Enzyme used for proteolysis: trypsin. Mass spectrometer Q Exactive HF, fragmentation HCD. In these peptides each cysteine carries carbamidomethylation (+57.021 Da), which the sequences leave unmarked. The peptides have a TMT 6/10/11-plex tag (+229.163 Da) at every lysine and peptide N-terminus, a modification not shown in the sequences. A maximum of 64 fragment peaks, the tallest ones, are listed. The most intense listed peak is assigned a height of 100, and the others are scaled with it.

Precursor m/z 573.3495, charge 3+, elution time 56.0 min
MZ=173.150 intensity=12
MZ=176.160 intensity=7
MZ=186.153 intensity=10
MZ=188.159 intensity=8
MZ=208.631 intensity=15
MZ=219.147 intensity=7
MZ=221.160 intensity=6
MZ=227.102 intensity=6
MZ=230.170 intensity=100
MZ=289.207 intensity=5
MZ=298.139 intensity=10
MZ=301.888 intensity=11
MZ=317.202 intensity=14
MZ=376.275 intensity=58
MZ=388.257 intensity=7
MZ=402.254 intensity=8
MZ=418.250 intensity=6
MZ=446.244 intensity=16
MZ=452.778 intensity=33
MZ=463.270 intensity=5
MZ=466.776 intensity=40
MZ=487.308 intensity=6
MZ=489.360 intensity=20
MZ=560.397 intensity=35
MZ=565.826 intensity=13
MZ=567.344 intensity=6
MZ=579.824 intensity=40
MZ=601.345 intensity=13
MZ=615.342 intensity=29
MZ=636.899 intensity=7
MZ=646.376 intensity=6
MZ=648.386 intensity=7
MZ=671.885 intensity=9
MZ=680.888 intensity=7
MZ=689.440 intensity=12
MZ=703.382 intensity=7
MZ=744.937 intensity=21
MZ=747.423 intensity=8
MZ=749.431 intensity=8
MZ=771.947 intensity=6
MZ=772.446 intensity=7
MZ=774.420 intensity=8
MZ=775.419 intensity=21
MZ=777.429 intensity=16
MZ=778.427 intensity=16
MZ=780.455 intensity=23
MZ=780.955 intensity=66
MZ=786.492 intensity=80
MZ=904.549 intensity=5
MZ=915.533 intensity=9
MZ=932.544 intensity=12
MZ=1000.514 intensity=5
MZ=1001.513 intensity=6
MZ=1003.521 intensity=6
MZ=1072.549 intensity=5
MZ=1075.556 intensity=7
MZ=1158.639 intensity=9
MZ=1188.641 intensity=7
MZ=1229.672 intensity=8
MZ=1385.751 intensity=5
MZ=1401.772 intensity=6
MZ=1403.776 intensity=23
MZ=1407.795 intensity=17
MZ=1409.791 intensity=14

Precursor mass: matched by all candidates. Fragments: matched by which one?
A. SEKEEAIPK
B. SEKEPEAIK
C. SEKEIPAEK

Pick B, SEKEPEAIK.

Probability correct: 99%
Interpreted peaks: y(1) 376.275; y(2) 489.360; y(3) 560.397; y(4) 689.440; y(5) 786.492; y(6) 915.533; y(7) 2+ 636.899; b(1) 317.202; b(2) 446.244; b(3) 2+ 402.254; b(4) 932.544; b(4) 2+ 466.776; b(6) 1158.639; b(6) 2+ 579.824; b(7) 1229.672; b(7) 2+ 615.342; b(8) 2+ 671.885; a(1) 289.207; a(2) 418.250; a(4) 904.549; p-H2O 3+ 567.344; EP internal 227.102; PEA internal 298.139; EK internal 487.308; tag ion 230.170